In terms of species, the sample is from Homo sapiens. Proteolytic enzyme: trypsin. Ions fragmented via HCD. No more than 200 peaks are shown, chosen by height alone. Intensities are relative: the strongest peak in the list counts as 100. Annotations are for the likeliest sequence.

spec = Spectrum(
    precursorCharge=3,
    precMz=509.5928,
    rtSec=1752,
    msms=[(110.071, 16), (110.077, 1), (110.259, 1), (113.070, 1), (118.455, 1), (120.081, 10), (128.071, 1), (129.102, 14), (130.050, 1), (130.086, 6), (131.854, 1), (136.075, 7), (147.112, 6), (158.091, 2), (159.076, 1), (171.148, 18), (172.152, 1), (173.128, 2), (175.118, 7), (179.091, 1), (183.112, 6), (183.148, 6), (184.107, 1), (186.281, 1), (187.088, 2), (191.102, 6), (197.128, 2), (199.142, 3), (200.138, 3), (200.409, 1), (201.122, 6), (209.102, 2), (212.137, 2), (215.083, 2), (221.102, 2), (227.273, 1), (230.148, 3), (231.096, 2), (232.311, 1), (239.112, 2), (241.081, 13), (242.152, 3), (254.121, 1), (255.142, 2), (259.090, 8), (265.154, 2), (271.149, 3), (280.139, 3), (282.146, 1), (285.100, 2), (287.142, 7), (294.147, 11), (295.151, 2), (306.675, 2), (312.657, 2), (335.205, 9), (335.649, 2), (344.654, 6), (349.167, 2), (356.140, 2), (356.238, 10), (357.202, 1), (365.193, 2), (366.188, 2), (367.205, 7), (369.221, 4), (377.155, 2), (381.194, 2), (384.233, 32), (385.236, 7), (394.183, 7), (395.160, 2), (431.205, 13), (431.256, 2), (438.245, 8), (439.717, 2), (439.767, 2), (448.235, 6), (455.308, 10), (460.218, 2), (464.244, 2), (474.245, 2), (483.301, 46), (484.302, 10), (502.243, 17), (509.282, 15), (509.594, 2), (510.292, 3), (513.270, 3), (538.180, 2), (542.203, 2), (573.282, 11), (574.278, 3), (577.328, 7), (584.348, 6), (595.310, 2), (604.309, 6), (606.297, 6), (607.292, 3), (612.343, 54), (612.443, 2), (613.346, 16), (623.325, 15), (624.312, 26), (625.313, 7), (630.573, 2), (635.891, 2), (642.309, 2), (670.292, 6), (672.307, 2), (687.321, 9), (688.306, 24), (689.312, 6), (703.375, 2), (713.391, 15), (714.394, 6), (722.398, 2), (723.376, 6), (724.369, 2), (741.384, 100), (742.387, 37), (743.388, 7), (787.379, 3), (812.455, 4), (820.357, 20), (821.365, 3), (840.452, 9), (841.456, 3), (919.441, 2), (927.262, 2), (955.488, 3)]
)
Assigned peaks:
110.071 → H immonium
129.102 → y1-H2O+
130.086 → y1-NH3+
147.112 → y1+
184.107 → b3-NH3++
209.102 → int AH
230.148 → y2-CH4SO+
231.096 → int EE-CO
241.081 → int EE-H2O
242.152 → b4++
254.121 → b2-NH3+
255.142 → y5-CH4SO++
259.090 → int EE
271.149 → b2+
280.139 → int AAH
285.100 → int HM(+15.99)
287.142 → y5++
294.147 → y2+
295.151 → y2+ iso1
306.675 → b5++
335.649 → y6-NH3++
356.140 → int AHM(+15.99)
356.238 → a3+
367.205 → b3-NH3+
384.233 → b3+
385.236 → b3+ iso1
394.183 → int NAAH
431.205 → y3+
438.245 → y4-CH4SO+
455.308 → a4+
483.301 → b4+
484.302 → b4+ iso1
502.243 → y4+
509.282 → y5-CH4SO+
509.594 → precursor+++
513.270 → b9++
573.282 → y5+
584.348 → a5+
612.343 → b5+
613.346 → b5+ iso1
623.325 → y6-CH4SO+
670.292 → y6-NH3+
687.321 → y6+
713.391 → a6+
714.394 → a6+ iso1
723.376 → b6-H2O+
741.384 → b6+
742.387 → b6+ iso1
743.388 → b6+ iso2
812.455 → a7+
840.452 → b7+
841.456 → b7+ iso1
Best hit: RNLVEEVNAAHM(+15.99)K
Match probability: 99%
Formula: C63H107N21O21S
Precursor error: -6.9 ppm
Share of listed intensity explained: 67%
Taxon: Homo sapiens
Residues whose order the peaks leave open: R1-N2